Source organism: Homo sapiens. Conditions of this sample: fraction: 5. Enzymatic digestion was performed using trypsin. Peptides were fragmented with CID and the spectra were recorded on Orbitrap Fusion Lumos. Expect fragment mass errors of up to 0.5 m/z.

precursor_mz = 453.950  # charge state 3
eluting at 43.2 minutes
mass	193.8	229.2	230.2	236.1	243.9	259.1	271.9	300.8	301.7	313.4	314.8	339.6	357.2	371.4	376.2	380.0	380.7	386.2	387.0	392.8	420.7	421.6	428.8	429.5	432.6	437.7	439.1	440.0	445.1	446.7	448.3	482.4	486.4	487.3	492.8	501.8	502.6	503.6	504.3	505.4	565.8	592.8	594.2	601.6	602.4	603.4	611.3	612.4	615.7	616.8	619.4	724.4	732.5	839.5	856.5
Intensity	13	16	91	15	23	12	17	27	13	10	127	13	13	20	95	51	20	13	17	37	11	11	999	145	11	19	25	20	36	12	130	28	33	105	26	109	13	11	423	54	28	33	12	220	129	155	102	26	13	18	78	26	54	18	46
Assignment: [+229.1629]-RLELDQK[+229.1629] - 99%
Modified residues: a TMT 6/10/11-plex tag on the N-terminus and a TMT 6/10/11-plex tag on K7
Matched intensity: 62%
Protein match: RCC1-like G exchanging factor-like protein (RCC1L, Q96I51)
Species: Homo sapiens
Peptide ends: one end was not made by the enzyme
Peak annotations:
314.8 → b3^2
376.2 → y1
428.8 → b5^2
448.3 → p-18^3
482.4 → b2-17
486.4 → y2-18
487.3 → y2-17
492.8 → b6^2
504.3 → y2
505.4 → y2+i
611.3 → b3-17
612.4 → b3-17+i
619.4 → y3
724.4 → b4-17
732.5 → y4
856.5 → b5